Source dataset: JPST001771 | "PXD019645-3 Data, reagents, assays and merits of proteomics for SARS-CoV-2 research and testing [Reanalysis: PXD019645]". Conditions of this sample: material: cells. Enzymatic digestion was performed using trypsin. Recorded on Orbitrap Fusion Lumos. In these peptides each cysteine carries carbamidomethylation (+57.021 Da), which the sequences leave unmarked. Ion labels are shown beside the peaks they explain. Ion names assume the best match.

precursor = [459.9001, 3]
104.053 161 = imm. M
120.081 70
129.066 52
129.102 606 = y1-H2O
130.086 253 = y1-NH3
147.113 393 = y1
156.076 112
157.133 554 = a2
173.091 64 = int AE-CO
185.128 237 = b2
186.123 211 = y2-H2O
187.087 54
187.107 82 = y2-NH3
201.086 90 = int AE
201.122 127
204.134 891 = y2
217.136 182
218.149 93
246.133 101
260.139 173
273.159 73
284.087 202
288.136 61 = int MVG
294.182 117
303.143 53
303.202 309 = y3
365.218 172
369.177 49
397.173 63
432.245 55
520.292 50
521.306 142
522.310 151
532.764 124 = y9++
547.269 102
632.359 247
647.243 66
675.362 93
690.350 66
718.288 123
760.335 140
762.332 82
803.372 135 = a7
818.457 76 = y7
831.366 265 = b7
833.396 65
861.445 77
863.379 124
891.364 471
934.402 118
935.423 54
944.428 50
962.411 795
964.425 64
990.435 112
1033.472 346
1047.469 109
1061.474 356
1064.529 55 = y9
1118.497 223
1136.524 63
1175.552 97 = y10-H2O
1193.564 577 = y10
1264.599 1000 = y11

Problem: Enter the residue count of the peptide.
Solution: Peptide length = 12 residues.

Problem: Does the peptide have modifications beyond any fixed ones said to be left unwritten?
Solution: No, there is none to report.

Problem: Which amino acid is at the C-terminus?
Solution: The residue is lysine (K).

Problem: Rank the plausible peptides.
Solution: LAEMDRDLMVGK (0.99)

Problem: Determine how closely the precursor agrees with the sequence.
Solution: Error in ppm: -0.5 (calculated m/z 459.9003).

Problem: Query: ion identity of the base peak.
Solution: The ion y11 gives the peak at m/z 1264.599; it corresponds to the last 11 residues (AEMDRDLMVGK), charge 1+.